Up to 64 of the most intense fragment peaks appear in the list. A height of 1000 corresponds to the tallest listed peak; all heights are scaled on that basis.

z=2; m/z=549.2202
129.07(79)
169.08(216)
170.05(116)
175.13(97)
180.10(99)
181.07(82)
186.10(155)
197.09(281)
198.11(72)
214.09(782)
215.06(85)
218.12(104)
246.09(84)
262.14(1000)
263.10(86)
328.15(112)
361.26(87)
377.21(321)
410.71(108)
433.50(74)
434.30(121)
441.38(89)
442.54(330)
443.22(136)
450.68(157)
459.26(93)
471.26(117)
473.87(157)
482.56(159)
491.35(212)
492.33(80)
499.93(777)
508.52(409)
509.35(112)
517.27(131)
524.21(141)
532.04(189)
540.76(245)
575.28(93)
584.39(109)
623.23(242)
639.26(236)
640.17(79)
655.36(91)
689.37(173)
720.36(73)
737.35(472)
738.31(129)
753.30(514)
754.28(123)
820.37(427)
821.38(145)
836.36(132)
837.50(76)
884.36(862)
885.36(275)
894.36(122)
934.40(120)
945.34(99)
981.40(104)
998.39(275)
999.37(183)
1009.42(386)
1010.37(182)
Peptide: VNM[Oxidation]NDMDSR
Match confidence: 80%
Runners-up: VNMNDM[Oxidation]DSR (20%)
The fragments leave the site open.
Source protein: Uncharacterized protein (Ccel_0254, B8I561)
Residues: 328-336
Species: Ruminiclostridium cellulolyticum
Peak labels under the best match: [(175.13, "y1+"), (262.14, "y2+"), (377.21, "y3+"), (623.23, "y5+"), (737.35, "y6+"), (884.36, "y7+"), (442.54, "y7++"), (998.39, "y8+"), (499.93, "y8++"), (214.09, "b2+"), (361.26, "b3+"), (836.36, "b7+"), (720.36, "y6-NH3+"), (981.40, "y8-NH3+"), (197.09, "b2-NH3+"), (186.10, "a2+"), (738.31, "y6+ 13C"), (837.50, "b7+ 13C"), (885.36, "y7+ 13C"), (999.37, "y8+ 13C")]

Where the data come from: Sample details: organism: Ruminiclostridium cellulolyticum + Desulfovibrio vulgaris + Methanospirillum hungatei + Methanosaeta concilii; strain: H10 + Hildenborough + JF-1 + GP6; material: cells (quad-culture cell pellet); medium: modified VM medium with 10 g/L cellulose. The peptides result from digestion with trypsin. Data were collected with HCD fragmentation on LTQ Orbitrap Elite. Fragments were measured at unit resolution, so match them within 0.5 m/z.